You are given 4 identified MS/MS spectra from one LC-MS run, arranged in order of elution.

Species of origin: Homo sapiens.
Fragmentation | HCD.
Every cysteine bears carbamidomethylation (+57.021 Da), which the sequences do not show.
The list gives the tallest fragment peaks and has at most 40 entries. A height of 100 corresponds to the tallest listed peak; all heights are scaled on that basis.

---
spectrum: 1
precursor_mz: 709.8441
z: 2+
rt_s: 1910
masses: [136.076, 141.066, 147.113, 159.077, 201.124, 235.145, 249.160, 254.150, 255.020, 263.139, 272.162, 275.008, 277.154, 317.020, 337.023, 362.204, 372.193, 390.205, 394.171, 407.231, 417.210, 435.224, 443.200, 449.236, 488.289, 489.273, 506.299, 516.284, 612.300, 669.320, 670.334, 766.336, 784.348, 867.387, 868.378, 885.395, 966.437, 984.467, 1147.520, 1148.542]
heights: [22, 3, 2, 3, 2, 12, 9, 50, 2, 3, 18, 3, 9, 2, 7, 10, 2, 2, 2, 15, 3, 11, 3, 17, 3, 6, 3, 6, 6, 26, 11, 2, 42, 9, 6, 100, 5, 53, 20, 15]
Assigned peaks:
147.11: y1 +K
362.20: y4 +GGT
449.24: y5 +S
612.30: y6 +Y
669.32: y7 +G
784.35: y8 +N(deam)
885.40: y9 +T
443.20: y9++
984.47: y10 +V
1147.52: y11 +Y
159.08: b2 +GT
272.16: b3 +L
435.22: b4 +Y
766.34: y8-H2O
867.39: y9-H2O
868.38: y9-NH3
141.07: b2-H2O
254.15: b3-H2O
417.21: b4-H2O
516.28: b5-H2O
407.23: a4
201.12: VT internal
235.15: YV-CO internal
249.16: LY-CO internal
263.14: YV internal
277.15: LY internal
136.08: Imm-Y
Top candidate: GTLYVTN(deam)GYSGGTK (almost certain)
PTMs: deamidation on N7
Precursor neutral mass: 1417.674 Da
Order not shown by the fragments: G1-T2, G11-T13

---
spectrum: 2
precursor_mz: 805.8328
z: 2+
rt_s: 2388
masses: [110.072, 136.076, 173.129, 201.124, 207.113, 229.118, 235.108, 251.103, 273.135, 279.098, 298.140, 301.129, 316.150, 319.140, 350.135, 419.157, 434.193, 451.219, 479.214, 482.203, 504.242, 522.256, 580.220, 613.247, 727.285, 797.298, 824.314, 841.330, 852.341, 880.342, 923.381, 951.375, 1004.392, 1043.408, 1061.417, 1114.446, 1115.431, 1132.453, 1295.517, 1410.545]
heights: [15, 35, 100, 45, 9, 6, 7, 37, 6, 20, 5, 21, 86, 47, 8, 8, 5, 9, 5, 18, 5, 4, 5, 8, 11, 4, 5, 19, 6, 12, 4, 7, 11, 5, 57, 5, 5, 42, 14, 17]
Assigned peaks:
319.14: y2 +HY
482.20: y3 +Y
613.25: y4 +M
727.29: y5 +N
841.33: y6 +N
1004.39: y7 +Y
1061.42: y8 +G
1132.45: y9 +A
1295.52: y10 +Y
1410.55: y11 +D
201.12: b2 +SL
316.15: b3 +D
479.21: b4 +Y
301.13: y2-H2O
1115.43: y9-NH3
298.14: b3-H2O
173.13: a2
451.22: a4
207.11: YA-CO internal
229.12: LD internal
235.11: YA internal
251.10: DY-CO internal
279.10: DY internal
350.14: DYA internal
110.07: Imm-H
136.08: Imm-Y
Top candidate: SLDYAGYNNMYHY (almost certain)
PTMs: none
Precursor neutral mass: 1609.651 Da
Order not shown by the fragments: S1-L2, H12-Y13

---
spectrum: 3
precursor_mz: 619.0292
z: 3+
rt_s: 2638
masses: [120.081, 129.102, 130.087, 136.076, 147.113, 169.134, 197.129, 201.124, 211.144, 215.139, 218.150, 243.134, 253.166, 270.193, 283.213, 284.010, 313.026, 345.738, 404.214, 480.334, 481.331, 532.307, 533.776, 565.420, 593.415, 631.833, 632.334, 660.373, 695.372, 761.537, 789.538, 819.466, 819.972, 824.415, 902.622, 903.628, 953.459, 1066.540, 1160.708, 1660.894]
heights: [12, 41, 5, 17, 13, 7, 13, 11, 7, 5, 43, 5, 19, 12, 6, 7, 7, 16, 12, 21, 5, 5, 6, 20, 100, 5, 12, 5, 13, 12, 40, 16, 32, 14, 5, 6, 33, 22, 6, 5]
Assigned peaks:
147.11: y1 +K
218.15: y2 +A
404.21: y4 +AD
532.31: y5 +K
695.37: y6 +Y
824.42: y7 +E
953.46: y8 +E
1066.54: y9 +L
533.78: y9++
631.83: y11++ +PV
270.19: b2 +LR
480.33: b4 +PL
593.42: b5 +I
345.74: b6++ +P
789.54: b7 +V
902.62: b8 +L
1160.71: b10 +EE
819.47: b14++
129.10: y1-H2O
130.09: y1-NH3
201.12: y2-NH3
253.17: b2-NH3
565.42: a5
761.54: a7
169.13: PV-CO internal
197.13: PV internal
211.14: PL internal
215.14: LE-CO internal
243.13: LE internal
136.08: Imm-Y
Top candidate: LRPLIPVLEEYKADAK (almost certain)
PTMs: none
Precursor neutral mass: 1854.066 Da
Order not shown by the fragments: L1-R2, P3-L4, A13-D14

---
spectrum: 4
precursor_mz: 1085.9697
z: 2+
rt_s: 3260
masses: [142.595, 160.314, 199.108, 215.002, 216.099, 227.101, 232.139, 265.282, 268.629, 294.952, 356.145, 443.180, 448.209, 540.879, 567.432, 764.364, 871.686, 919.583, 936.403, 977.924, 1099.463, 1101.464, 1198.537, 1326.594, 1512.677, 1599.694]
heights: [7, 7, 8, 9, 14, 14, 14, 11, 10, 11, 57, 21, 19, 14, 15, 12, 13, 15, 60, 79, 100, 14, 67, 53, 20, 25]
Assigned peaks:
232.14: y2 +GR
448.21: y4 +SE
936.40: y9
1099.46: y10 +Y
1198.54: y11 +V
1326.59: y12 +Q
1512.68: y13 +W
1599.69: y14 +S
977.92: y17++ +PEE
216.10: b2 +TN
199.11: PE-CO internal
227.10: PE internal
356.15: PEE internal
443.18: PEES internal
Top candidate: TNPEESWQVYSSAQDSEGR via the M+1 peak (highly likely)
PTMs: none
Precursor neutral mass: 2169.925 Da (M+1 peak)
Order not shown by the fragments: T1-N2, P3-E5, S11-D15, S16-E17, G18-R19